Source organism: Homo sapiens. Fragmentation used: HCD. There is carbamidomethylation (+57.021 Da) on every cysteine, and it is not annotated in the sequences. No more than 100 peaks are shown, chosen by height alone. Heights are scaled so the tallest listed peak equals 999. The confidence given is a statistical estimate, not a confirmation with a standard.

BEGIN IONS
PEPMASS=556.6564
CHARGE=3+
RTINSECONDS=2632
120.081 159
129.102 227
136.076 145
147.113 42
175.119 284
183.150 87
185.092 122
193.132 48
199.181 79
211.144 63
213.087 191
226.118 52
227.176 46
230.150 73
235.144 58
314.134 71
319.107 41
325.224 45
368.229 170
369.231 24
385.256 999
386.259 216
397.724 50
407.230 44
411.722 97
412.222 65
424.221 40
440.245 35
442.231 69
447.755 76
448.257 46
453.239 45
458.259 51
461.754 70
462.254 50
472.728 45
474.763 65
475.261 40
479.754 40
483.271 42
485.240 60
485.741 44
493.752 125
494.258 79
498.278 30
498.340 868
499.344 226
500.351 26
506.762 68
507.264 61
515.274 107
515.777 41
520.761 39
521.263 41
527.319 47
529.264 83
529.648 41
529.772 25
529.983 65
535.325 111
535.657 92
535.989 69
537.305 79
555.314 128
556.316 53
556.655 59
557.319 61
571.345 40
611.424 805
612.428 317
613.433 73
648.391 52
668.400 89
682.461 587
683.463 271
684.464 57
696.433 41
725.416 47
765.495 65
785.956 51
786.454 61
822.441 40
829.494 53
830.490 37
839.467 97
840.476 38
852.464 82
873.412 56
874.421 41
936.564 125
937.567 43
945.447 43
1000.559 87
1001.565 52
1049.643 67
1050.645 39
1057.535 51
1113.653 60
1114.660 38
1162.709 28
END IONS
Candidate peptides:
1. PDTKLIGNM[Oxidation]ALLPIR, high, 99%
Molecular formula: C74H130N20O21S | Explained intensity: 77% | Bonds covered: 13 of 14 | From protein: Actin-related protein 2/3 complex subunit 3 (ARPC3, O15145) | Location: 11-25 | Species: Homo sapiens | Residues the ladder does not order: P13-I14
Fragment matches:
- 175.12: y1
- 385.26: y3
- 193.13: y3++
- 498.34: y4
- 611.42: y5
- 682.46: y6
- 829.49: y7
- 1000.56: y9
- 1113.65: y10
- 785.96: y14++
- 213.09: b2
- 314.13: b3
- 442.23: b4
- 668.40: b6
- 725.42: b7
- 839.47: b8
- 493.75: b9++
- 1057.54: b10
- 529.26: b10++
- 368.23: y3-NH3
- 765.50: y7-CH4SO
- 936.56: y9-CH4SO
- 1049.64: y10-CH4SO
- 424.22: b4-H2O
- 537.31: b5-H2O
- 822.44: b8-NH3
- 411.72: b8-NH3++
- 485.24: b9-NH3++
- 520.76: b10-NH3++
- 185.09: a2
- 535.33: prec-CH4SO+++
- 556.66: prec+++
- 183.15: LP-CO internal
- 199.18: LI-CO internal
- 211.14: LP internal
- 227.18: LI internal
- 230.15: TK internal
- 319.11: GNM[Oxidation] internal
- 458.26: DTKL internal
- 369.23: y3-NH3 M+1
- 386.26: y3 M+1
- 412.22: b8-NH3++ M+1
- 485.74: b9-NH3++ M+1
- 494.26: b9++ M+1
- 499.34: y4 M+1
- 500.35: y4 M+2
- 521.26: b10-NH3++ M+1
- 535.66: prec-CH4SO+++ M+1
- 535.99: prec-CH4SO+++ M+2
- 612.43: y5 M+1
- 613.43: y5 M+2
- 683.46: y6 M+1
- 684.46: y6 M+2
- 786.45: y14++ M+1
- 830.49: y7 M+1
- 840.48: b8 M+1
- 937.57: y9-CH4SO M+1
- 1001.57: y9 M+1
- 1050.65: y10-CH4SO M+1
- 1114.66: y10 M+1